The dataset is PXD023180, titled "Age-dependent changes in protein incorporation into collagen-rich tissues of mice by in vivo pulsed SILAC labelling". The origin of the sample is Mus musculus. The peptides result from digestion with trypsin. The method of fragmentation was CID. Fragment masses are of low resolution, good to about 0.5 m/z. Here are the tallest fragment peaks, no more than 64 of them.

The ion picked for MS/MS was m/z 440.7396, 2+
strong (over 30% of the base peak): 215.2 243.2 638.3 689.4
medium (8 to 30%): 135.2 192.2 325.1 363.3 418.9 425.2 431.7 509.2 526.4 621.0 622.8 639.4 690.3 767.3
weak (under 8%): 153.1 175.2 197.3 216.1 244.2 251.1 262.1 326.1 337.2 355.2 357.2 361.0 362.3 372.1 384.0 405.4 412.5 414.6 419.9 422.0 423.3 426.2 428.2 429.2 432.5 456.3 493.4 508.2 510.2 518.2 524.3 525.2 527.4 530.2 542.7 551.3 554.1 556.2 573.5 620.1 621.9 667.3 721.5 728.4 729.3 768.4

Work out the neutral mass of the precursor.
The calculation (m/z − 1.00728) × 2 returns 879.465 Da.

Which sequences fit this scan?
1. IEEALGDK(+6.02) | 98%

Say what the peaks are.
[(135.2, "y1-H2O"), (153.1, "y1"), (215.2, "a2"), (243.2, "b2"), (251.1, "y2-NH3"), (325.1, "y3"), (372.1, "b3"), (425.2, "b4-H2O"), (426.2, "b4-H2O 13C"), (431.7, "p-H2O++"), (509.2, "y5"), (510.2, "y5 13C"), (556.2, "b5"), (638.3, "y6"), (639.4, "y6 13C"), (728.4, "b7"), (729.3, "b7 13C"), (767.3, "y7"), (768.4, "y7 13C")]

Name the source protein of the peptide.
Beta-enolase (Eno3, P21550), residues 413 to 420.